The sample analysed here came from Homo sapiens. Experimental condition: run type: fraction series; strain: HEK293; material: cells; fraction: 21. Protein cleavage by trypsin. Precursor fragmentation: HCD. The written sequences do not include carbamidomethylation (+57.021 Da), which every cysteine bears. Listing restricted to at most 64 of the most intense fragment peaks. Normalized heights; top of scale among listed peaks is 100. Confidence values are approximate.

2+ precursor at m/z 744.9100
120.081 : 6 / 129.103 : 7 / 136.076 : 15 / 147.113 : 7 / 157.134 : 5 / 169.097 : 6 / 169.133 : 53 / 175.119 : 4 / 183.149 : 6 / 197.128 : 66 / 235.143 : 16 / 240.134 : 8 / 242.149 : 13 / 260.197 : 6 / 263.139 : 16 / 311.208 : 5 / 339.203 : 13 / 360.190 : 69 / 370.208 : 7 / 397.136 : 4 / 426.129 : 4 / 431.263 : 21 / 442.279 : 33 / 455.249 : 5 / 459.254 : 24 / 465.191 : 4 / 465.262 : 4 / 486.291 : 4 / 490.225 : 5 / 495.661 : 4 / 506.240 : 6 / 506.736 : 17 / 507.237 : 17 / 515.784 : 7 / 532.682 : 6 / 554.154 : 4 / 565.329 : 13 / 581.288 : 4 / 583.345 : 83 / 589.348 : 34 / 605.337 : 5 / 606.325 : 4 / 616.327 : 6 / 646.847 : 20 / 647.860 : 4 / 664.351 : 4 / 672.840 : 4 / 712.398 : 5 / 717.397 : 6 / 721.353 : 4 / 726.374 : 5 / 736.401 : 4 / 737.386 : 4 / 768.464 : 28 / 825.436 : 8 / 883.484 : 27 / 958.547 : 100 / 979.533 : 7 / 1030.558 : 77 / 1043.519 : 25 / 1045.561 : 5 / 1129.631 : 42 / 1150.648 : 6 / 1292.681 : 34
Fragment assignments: 120.081 immonium F | 129.103 y1-H2O | 136.076 immonium Y | 147.113 y1 | 169.133 a2 | 197.128 b2 | 235.143 internal-VY-CO | 260.197 y2 | 263.139 internal-VY | 360.190 b3 | 431.263 a4 | 459.254 b4 | 486.291 y4 | 515.784 y9^2+ | 583.345 y5 | 606.325 b5 | 646.847 y11^2+ | 721.353 b6 | 736.401 p-NH3^2+ | 768.464 y7 | 883.484 y8 | 1030.558 y9 | 1129.631 y10 | 1292.681 y11
First choice: PVYVFDGKPPQ[Deamidated]LK [0.99]
PTMs: deamidation on Q11 | Precursor mass error: +2.0 ppm | Matched intensity: 60% | Protein: Flap endonuclease 1 (FEN1, P39748) | Residues whose order the peaks leave open: P1-V2, G7-K8, P10-Q11